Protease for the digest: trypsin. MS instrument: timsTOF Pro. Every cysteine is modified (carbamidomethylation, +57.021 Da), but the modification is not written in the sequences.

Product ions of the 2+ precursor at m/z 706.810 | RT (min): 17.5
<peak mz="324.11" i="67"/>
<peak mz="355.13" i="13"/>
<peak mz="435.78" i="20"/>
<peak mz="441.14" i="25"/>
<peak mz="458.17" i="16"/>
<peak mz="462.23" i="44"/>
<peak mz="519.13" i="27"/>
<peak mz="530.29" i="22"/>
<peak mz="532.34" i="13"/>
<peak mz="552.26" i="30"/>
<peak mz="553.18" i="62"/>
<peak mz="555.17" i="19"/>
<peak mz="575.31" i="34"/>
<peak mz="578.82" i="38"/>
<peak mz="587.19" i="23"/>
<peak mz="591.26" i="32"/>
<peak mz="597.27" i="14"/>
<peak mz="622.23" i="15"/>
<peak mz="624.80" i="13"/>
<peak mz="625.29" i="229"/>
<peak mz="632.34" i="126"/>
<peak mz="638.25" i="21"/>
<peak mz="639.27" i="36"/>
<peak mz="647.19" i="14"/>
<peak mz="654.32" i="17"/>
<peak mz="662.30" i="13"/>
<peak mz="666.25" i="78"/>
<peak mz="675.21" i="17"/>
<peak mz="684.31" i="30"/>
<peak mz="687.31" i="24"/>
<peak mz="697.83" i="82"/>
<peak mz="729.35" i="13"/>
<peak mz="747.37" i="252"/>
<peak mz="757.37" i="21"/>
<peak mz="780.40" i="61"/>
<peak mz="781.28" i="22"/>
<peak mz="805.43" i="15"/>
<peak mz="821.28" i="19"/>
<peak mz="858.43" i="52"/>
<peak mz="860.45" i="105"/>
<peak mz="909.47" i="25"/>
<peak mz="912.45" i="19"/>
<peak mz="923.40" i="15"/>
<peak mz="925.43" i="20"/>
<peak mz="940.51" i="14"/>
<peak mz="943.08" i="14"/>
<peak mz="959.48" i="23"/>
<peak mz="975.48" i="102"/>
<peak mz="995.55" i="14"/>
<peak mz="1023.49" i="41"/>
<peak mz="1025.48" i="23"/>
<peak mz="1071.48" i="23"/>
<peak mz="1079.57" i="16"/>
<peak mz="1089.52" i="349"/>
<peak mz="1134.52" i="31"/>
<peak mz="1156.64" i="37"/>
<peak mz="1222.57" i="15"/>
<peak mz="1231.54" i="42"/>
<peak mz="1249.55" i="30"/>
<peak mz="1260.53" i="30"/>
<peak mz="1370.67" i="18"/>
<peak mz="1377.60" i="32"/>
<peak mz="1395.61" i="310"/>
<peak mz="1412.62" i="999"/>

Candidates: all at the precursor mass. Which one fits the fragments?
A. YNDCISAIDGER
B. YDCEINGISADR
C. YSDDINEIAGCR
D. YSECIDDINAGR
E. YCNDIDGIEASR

The answer is E. Matched b and y ion counts: 6 for A, 3 for B, 2 for C, 2 for D and 13 for E.

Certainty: 99%
Peak identities:
1412.62  p
1089.52  y10
747.37  y7
625.29  y11 2+
632.34  y6
860.45  y8
975.48  y9
666.25  b5
324.11  b2
553.18  b4
462.23  y4
1231.54  y11-H2O
575.31  y5
1249.55  y11
781.28  b6
821.28  b7-NH3
729.35  y7-H2O